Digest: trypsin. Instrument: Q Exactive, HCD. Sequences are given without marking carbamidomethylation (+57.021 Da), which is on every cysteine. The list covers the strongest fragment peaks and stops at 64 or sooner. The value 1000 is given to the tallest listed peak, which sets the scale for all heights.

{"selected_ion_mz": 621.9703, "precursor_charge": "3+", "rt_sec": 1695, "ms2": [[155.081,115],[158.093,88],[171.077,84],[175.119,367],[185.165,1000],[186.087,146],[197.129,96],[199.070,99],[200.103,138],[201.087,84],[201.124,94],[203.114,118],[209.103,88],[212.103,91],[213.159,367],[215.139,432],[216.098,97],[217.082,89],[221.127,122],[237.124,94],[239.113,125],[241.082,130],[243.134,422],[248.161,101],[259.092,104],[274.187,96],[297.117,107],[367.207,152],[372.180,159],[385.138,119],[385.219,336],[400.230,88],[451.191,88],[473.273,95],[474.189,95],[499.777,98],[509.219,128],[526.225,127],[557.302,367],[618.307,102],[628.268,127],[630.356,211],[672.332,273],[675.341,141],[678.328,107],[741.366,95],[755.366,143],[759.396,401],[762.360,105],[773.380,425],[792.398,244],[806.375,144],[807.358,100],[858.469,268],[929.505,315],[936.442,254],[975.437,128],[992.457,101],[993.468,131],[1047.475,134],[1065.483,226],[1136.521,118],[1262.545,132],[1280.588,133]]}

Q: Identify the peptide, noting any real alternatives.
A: LVLEESGAEYTDTAHTK (prob. 99%)

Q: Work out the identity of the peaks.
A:
| m/z | ion |
|---|---|
| 248.161 | y2 |
| 385.219 | y3 |
| 557.302 | y5 |
| 672.332 | y6 |
| 773.380 | y7 |
| 936.442 | y8 |
| 1065.483 | y9 |
| 1136.521 | y10 |
| 213.159 | b2 |
| 367.207 | y3-H2O |
| 755.366 | y7-H2O |
| 1047.475 | y9-H2O |
| 185.165 | a2 |
| 216.098 | int. SGA |

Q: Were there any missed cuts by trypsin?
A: No missed sites.